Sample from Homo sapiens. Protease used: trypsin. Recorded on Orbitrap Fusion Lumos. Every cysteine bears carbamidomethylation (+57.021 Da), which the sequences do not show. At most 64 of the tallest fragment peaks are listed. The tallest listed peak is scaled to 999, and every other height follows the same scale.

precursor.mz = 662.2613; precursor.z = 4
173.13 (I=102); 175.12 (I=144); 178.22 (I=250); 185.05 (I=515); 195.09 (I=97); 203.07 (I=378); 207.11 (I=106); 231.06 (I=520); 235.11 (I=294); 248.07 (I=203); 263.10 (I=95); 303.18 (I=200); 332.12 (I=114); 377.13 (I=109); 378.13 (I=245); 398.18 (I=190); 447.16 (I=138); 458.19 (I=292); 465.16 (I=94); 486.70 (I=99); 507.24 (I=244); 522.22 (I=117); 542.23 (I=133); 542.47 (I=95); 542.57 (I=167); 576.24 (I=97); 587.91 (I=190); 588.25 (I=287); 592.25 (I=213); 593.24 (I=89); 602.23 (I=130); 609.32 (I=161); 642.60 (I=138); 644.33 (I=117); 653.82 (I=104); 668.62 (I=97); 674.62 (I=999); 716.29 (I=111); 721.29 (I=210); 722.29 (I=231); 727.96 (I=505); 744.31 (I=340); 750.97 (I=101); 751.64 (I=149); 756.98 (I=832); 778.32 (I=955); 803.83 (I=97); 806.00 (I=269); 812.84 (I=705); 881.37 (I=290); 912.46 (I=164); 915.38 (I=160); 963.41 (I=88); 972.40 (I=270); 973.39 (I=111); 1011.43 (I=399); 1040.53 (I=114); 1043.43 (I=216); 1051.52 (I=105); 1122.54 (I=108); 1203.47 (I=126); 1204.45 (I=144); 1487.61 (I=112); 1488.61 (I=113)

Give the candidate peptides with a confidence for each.
DDFSCPYHHGNLCAGHGECEAGR
Assignment confidence: 0.99
Next best: -

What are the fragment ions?
y1 175.12 | HG internal 195.09 | a2 203.07 | FS-CO internal 207.11 | b2 231.06 | FS internal 235.11 | SC internal 248.07 | DF internal 263.10 | y3 303.18 | b3 378.13 | PYH internal 398.18 | b4-H2O 447.16 | y8^2 458.19 | b4 465.16 | y9^2 486.70 | y10^2 522.22 | y15^3 542.23 | y15^3 isotope 542.57 | y16^3 587.91 | y16^3 isotope 588.25 | y5 592.25 | y11^2 602.23 | y18^3 674.62 | y6 721.29 | b12^2 722.29 | y19^3 727.96 | y14^2 744.31 | y20^3 756.98 | y7 778.32 | y15-H2O^2 803.83 | y21^3 806.00 | y15^2 812.84 | y16^2 881.37 | y8 915.38 | y9 972.40 | y18^2 1011.43 | y10 1043.43 | y11 1203.47 | y14 1487.61 | y14 isotope 1488.61

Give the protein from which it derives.
Integrin beta-8 (ITGB8, P26012), residues 549 to 571.